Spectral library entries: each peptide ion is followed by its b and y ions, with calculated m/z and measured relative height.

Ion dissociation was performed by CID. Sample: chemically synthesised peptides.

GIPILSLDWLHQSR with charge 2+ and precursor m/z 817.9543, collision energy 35
262.151 1 y2
381.250 3 b4
390.210 5 y3
494.334 3 b5
527.268 15 y4
571.291 1 y9(2+)
581.366 2 b6
627.833 7 y10(2+)
640.353 7 y5
694.450 1 b7
732.902 100 y12(2+)
789.444 3 y13(2+)
809.477 8 b8
826.432 13 y6
941.459 14 y7
995.556 2 b9
1054.543 7 y8
1108.640 3 b10
1141.575 18 y9
1245.699 4 b11
1254.659 6 y10
1373.758 3 b12
1464.796 2 y12

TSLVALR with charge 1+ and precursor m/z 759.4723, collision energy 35
288.203 32 y2
302.171 68 b3
359.240 60 y3
401.239 75 b4
458.309 55 y4
472.277 100 b5
571.393 53 y5
585.361 62 b6
658.425 60 y6

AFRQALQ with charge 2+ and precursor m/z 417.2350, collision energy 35
147.076 34 y1
219.113 5 b2
260.160 13 y2
331.198 2 y3
344.200 7 b6(2+)
375.214 6 b3
381.716 3 y6(2+)
459.256 3 y4
503.272 4 b4
574.310 18 b5
615.357 13 y5
687.394 100 b6

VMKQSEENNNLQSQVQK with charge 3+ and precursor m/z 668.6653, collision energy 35
231.116 6 b2
244.138 1 b4(2+)
275.171 9 y2
359.211 6 b3
374.240 17 y3
415.740 7 y7(2+)
472.762 20 y8(2+)
473.719 5 b8(2+)
487.270 2 b4
502.298 15 y4
529.783 13 y9(2+)
530.740 7 b9(2+)
574.302 2 b5
586.805 6 y10(2+)
587.761 17 b10(2+)
589.330 75 y5
644.304 57 b11(2+)
651.326 20 y11(2+)
703.344 5 b6
708.333 31 b12(2+)
717.389 100 y6
751.849 7 b13(2+)
815.878 11 b14(2+)
830.473 23 y7
832.387 3 b7
865.412 31 b15(2+)
887.440 42 y15(2+)
929.442 24 b16(2+)
944.516 12 y8
946.430 11 b8
952.960 10 y16(2+)
1058.559 3 y9
1060.473 5 b9
1174.516 4 b10
1287.600 4 b11
1415.658 1 b12

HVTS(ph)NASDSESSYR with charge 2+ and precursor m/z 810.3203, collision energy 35
237.135 36 b2
338.182 14 y2
389.150 8 b7(2+)
425.214 11 y3
446.663 3 b8(2+)
465.694 3 y8(2+)
505.181 3 b4
512.246 51 y4
558.234 3 y10(2+)
619.224 8 b5
641.289 13 y5
690.261 28 b6
692.257 3 y12(2+)
723.264 6 b13(2+)
728.321 100 y6
741.791 5 y13(2+)
777.293 26 b7
843.348 29 y7
892.320 45 b8
930.380 63 y8
979.352 3 b9
1001.417 34 y9
1108.394 16 b10
1115.460 39 y10
1195.426 2 b11
1282.458 18 y11
1383.506 54 y12
1445.522 7 b13
1482.574 3 y13

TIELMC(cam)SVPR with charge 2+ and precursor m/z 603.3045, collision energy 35
175.119 3 y1
215.139 22 b2
272.172 86 y2
344.182 18 b3
371.240 18 y3
375.175 2 y6(2+)
431.717 1 y7(2+)
457.266 23 b4
458.272 25 y4
496.239 52 y8(2+)
552.781 4 y9(2+)
588.306 22 b5
618.303 46 y5
748.337 12 b6
749.343 47 y6
835.369 11 b7
862.427 35 y7
934.437 42 b8
991.470 100 y8
1031.490 3 b9